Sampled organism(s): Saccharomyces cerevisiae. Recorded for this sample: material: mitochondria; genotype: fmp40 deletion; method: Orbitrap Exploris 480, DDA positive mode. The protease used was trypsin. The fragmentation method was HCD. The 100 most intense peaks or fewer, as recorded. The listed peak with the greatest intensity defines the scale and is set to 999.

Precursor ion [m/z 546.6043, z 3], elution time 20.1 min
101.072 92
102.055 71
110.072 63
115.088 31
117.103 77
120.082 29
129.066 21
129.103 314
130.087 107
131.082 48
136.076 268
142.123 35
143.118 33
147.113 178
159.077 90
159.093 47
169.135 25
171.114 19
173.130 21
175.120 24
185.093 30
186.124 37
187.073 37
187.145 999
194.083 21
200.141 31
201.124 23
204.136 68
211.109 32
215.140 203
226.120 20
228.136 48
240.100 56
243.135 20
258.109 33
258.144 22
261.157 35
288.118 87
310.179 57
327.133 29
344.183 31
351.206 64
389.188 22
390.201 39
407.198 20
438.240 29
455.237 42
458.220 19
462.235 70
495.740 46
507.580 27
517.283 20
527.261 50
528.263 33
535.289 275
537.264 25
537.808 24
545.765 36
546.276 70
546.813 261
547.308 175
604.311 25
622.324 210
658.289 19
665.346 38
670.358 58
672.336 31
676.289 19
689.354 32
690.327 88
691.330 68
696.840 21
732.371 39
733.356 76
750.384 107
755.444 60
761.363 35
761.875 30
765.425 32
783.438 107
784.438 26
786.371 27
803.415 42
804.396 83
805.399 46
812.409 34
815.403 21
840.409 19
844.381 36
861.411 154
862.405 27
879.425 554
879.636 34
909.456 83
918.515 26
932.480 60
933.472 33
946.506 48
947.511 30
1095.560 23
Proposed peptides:
- VQEWYKDQVSNNK [99%]
Modified residues: none | Theoretical neutral mass: 1636.7845 Da | Error: +4.0 ppm | Bond coverage: 8 of 12 | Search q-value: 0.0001 | Protein's organism: Saccharomyces cerevisiae | Neutral mass: 1636.791 Da
Fragment ions: 101.072 = Q immonium, 102.055 = E immonium, 129.103 = y1-H2O, 130.087 = y1-NH3, 131.082 = y2++, 136.076 = Y immonium, 147.113 = y1, 159.093 = W immonium, 200.141 = a2, 211.109 = b2-NH3, 228.136 = b2, 261.157 = y2, 462.235 = y4, 672.336 = y6-NH3, 689.354 = y6, 696.840 = y11-H2O++, 761.363 = y12-NH3++, 786.371 = y7-H2O, 804.396 = y7, 805.399 = y7 isotope, 932.480 = y8, 1095.560 = y9
Likely co-fragmented peptide: TIEQSPSFGK, charge 2, m/z 547.28; its peaks: 204.136 = y2, 215.140 = b2, 344.183 = b3, 351.206 = y3, 438.240 = y4, 535.289 = y5, 622.324 = y6, 750.384 = y7, 879.425 = y8